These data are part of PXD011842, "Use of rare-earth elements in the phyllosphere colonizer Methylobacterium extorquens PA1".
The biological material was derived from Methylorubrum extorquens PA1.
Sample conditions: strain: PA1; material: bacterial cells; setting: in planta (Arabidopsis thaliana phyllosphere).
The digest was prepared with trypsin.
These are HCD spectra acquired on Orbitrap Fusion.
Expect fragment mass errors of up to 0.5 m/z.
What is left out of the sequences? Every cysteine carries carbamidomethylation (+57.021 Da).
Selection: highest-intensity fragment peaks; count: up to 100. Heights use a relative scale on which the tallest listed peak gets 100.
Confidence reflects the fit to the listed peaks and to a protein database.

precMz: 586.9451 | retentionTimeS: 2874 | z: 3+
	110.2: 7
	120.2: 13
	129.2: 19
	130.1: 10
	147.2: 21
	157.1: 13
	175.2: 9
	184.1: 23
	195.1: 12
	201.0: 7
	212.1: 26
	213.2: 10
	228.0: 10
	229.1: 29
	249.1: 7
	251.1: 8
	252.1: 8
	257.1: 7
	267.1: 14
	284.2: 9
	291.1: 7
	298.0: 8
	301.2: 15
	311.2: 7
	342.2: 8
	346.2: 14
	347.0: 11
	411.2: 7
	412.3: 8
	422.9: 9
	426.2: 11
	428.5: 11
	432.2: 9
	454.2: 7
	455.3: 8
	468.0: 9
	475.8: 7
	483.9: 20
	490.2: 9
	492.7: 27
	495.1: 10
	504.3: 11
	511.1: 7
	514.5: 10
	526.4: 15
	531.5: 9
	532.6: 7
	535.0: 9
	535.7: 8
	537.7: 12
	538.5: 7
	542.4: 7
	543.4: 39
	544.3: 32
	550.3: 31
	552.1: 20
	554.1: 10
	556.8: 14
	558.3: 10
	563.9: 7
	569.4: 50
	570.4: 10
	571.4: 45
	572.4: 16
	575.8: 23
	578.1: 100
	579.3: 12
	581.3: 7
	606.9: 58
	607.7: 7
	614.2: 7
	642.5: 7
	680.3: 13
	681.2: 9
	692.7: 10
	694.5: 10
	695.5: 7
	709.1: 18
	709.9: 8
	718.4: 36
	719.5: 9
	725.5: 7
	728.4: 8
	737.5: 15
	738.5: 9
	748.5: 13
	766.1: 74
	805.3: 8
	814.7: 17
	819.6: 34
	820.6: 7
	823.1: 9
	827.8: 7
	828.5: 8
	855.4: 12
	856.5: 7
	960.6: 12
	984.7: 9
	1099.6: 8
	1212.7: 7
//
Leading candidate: NNGGGFLDEHFPQAQK
Match confidence: very high
Mods: none | Chemical formula: C77H111N23O25 | Precursor mass error: +0.8 ppm | Intensity explained: 37% | Cleavages seen: 13 of 15 | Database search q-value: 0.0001 | Protein: Formamidase (BK022_14030, A0A1S1P8C9) | Residues: 111-126 | Stretches of unproven order: P12-Q13, A14-Q15
Fragment assignments: 147.2 is y1 | 346.2 is y3 | 571.4 is y5 | 718.4 is y6 | 855.4 is y7 | 428.5 is y7 2+ | 984.7 is y8 | 492.7 is y8 2+ | 1099.6 is y9 | 550.3 is y9 2+ | 1212.7 is y10 | 606.9 is y10 2+ | 680.3 is y11 2+ | 709.1 is y12 2+ | 737.5 is y13 2+ | 766.1 is y14 2+ | 511.1 is y14 3+ | 823.1 is y15 2+ | 229.1 is b2 | 257.1 is y2-H2O | 728.4 is y13-H2O 2+ | 212.1 is b2-NH3 | 581.3 is prec-H2O 3+ | 110.2 is immonium H | 120.2 is immonium F | 572.4 is y5 isotope | 719.5 is y6 isotope | 856.5 is y7 isotope